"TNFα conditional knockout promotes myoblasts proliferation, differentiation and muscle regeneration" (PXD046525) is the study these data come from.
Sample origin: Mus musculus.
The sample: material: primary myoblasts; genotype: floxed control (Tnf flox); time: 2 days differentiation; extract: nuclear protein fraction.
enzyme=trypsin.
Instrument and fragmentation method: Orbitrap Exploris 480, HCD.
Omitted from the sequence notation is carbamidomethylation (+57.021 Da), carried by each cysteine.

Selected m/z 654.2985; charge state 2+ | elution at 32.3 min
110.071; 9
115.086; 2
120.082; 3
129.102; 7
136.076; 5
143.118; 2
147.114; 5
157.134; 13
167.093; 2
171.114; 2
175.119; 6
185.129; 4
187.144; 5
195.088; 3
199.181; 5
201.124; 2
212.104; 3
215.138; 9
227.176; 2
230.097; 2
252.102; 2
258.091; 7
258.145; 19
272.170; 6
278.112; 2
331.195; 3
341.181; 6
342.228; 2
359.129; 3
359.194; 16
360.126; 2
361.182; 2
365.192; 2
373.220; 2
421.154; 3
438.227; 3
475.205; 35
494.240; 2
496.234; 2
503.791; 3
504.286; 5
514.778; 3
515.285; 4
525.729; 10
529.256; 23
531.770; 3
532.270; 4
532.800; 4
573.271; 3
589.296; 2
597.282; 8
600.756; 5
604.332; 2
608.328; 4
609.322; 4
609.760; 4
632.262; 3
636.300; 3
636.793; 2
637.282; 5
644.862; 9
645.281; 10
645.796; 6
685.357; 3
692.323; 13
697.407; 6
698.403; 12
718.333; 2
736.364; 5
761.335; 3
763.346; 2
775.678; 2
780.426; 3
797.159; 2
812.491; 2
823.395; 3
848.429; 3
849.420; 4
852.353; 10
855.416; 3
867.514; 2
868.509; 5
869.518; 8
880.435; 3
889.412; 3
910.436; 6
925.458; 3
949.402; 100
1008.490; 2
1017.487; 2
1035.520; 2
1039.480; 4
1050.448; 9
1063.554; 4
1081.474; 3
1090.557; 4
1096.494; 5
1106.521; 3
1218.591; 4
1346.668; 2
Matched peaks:
mz,ion
175.119,y1 +R
272.170,y2 +P
529.256,y4 +PC
692.323,y5 +Y
852.353,y6 +C
949.402,y7 +P
475.205,y7^2
1050.448,y8 +T
525.729,y8^2
258.145,b3 +SGL
359.194,b4 +T
573.271,y9-H2O^2
341.181,b4-H2O
761.335,b7-H2O
143.118,int GL-CO
171.114,int GL
187.144,int LT-CO
215.138,int LT
230.097,int PC-CO
258.091,int PC
421.154,int PCY
136.076,immonium Y
Peptide: SGLTPCYPCPR (firm, 99%)
Chemical formula: C55H86N16O17S2; Bonds covered: 7 of 10; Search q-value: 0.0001; From protein: Sushi, von Willebrand factor type A, EGF and pentraxin domain-containing protein 1 (Svep1, A2AVA0); Residues: 1117-1127; Species: Mus musculus; Measured neutral mass: 1306.582 Da; Order taken from the database: S1-L3, P8-C9